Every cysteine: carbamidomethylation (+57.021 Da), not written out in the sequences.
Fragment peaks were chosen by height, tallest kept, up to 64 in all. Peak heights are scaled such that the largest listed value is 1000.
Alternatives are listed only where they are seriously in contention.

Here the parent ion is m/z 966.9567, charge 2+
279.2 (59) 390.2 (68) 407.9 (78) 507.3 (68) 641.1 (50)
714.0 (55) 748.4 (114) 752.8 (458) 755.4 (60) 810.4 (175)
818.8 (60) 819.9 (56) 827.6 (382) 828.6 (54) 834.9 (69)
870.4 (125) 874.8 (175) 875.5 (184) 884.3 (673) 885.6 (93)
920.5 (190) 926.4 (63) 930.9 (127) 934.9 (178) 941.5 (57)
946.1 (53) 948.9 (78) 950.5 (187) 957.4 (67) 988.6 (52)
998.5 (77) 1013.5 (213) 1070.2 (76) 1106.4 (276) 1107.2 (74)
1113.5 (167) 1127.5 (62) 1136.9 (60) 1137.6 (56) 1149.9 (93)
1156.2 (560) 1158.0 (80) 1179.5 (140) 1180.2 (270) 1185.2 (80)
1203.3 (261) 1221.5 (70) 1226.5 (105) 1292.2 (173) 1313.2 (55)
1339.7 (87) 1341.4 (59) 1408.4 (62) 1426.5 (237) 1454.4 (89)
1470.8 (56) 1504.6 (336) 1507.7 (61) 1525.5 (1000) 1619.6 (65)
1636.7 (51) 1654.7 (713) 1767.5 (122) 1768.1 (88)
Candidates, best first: {"ALEDPDGEWGDKIVELM[Oxidation]": "fairly high"}
Modifications: oxidation on M17
Formula: C84H129N19O31S
Mass error: +8.6 ppm
Observed mass: 1931.899 Da
Order not fixed by the main ion series: A1-L2, P5-D6, G7-E8, K12-I13
Assigned peaks:
- b14, 1525.5
- b15, 1654.7
- b16²⁺, 884.3
- y13²⁺, 752.8
- b15²⁺, 827.6
- y13, 1504.6
- y9, 1106.4
- b13, 1426.5
- b9, 1013.5
- y8, 920.5
- y14²⁺, 810.4
- y15²⁺, 874.8
- y6, 748.4
- b11, 1185.2
- y3, 407.9
- b10, 1070.2
- y4, 507.3
- y3-H2O, 390.2
- y14, 1619.6
- b13-H2O, 1408.4
- b14-H2O, 1507.7
- y2, 279.2
- b15-H2O, 1636.7
- b6, 641.1

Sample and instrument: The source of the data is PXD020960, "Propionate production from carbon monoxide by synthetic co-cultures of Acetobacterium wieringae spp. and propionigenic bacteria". Species in the dataset: Acetobacterium wieringae and Anaerotignum neopropionicum DSM 3847. Conditions of this sample: strain: Acetobacterium wieringae strain JM + Anaerotignum neopropionicum DSM 3847; material: cell pellet; treatment: carbon monoxide with 20 mM acetate; medium: basal medium with 1 mM formate, 0.1 g/L yeast extract, 20 mM acetate, CO/N2/CO2 (50:30:20) headspace; time: day 4; extract: SDS lysate, in-gel trypsin digest; fraction: gel slice 2. Peptides were generated by digestion with trypsin. Fragmentation was carried out by CID, with LTQ Orbitrap as the instrument. MS2 resolution: low (0.5 m/z tolerance).